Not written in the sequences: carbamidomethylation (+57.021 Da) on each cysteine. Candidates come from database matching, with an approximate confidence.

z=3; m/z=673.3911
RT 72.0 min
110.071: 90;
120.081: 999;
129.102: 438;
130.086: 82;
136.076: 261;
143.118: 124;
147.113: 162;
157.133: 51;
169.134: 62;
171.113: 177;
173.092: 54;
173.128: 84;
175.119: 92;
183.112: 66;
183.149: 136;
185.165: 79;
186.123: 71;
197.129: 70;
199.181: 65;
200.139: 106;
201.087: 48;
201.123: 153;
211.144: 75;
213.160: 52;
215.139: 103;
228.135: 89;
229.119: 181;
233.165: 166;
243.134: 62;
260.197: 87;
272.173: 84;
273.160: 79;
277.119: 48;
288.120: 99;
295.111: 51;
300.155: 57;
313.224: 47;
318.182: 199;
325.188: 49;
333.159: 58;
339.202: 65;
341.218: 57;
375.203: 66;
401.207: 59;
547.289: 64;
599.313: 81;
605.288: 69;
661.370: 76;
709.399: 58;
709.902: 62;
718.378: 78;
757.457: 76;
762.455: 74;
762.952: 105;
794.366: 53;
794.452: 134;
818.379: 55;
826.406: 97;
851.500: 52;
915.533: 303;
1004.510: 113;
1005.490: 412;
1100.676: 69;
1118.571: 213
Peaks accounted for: {"120.081": "imm F", "129.102": "y1-H2O", "130.086": "y1-NH3", "143.118": "a2", "147.113": "y1", "171.113": "b2", "228.135": "int(GLG)", "260.197": "y2", "318.182": "b3", "333.159": "int(M[Oxidation]GK)", "341.218": "int(LNL)", "375.203": "int(GFIG)", "709.399": "y13++", "709.902": "y13++ 13C", "762.455": "y15-CH4SO++", "762.952": "y15-CH4SO++ 13C", "794.452": "y15++", "915.533": "y8"}
Shortlist:
1. IGFIGLGIM[Oxidation]GKPMSLNLLK - strong
Chemical formula: C93H160N22O23S2; Calculated monoisotopic mass: 2017.1468 Da; Bond coverage: 7 of 18

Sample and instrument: Digestion of the proteins employed trypsin. Mass spectrometer: Orbitrap Exploris 480. Fragmentation method: HCD.